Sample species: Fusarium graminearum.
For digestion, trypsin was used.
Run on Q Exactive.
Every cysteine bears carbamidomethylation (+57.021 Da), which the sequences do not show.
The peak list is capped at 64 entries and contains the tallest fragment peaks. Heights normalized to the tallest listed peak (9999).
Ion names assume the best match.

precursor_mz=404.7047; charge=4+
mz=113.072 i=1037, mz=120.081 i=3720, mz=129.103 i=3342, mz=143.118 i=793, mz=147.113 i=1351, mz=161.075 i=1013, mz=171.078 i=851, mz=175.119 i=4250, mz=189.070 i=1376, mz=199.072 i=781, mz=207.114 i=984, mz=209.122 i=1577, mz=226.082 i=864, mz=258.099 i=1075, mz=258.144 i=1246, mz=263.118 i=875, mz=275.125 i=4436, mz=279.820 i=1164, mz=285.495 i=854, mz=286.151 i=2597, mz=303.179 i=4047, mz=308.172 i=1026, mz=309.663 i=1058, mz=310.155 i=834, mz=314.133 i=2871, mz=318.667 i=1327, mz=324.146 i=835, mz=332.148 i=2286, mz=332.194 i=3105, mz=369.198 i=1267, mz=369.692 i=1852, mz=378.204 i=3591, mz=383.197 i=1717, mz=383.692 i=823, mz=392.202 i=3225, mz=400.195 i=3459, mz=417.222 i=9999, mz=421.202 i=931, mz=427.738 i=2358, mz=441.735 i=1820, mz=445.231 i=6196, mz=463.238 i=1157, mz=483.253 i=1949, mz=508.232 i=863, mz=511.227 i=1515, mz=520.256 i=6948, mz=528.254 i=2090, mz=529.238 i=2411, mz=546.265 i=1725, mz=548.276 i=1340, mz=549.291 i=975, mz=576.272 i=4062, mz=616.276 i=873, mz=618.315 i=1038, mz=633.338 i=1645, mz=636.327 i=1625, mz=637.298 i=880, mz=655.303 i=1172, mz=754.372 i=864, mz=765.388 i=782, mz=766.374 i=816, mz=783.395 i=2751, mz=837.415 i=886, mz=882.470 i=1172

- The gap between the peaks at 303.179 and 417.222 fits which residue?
  Here the gap is 114.043, a match for asparagine (N) with its residue mass of 114.043.

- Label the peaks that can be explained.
  175.119 y1 +R; 303.179 y2 +Q; 417.222 y3 +N; 546.265 y4 +E; 549.291 b4; 636.327 b5 +S; 318.667 b5++; 783.395 b6 +F; 392.202 b6++; 882.470 b7 +V; 441.735 b7++; 286.151 y2-NH3; 528.254 y4-H2O; 529.238 y4-NH3; 616.276 y5-NH3; 618.315 b5-H2O; 309.663 b5-H2O++; 310.155 b5-NH3++; 765.388 b6-H2O; 766.374 b6-NH3; 383.197 b6-H2O++; 383.692 b6-NH3++; 483.253 b8-H2O++; 324.146 internal-WH; 421.202 internal-PWH; 508.232 internal-PWHS; 655.303 internal-PWHSF; 754.372 internal-PWHSFV; 120.081 immonium F

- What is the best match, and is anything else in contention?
  KPWHSFVTSENQR [0.99]
Probably mixed in: HHGIMIGMGQK, charge 3, m/z 403.54; its peaks: 147.113 y1; 275.125 b2; 332.148 b3; 332.194 y3; 445.231 b4; 463.238 y4; 520.256 y5; 576.272 b5; 633.338 y6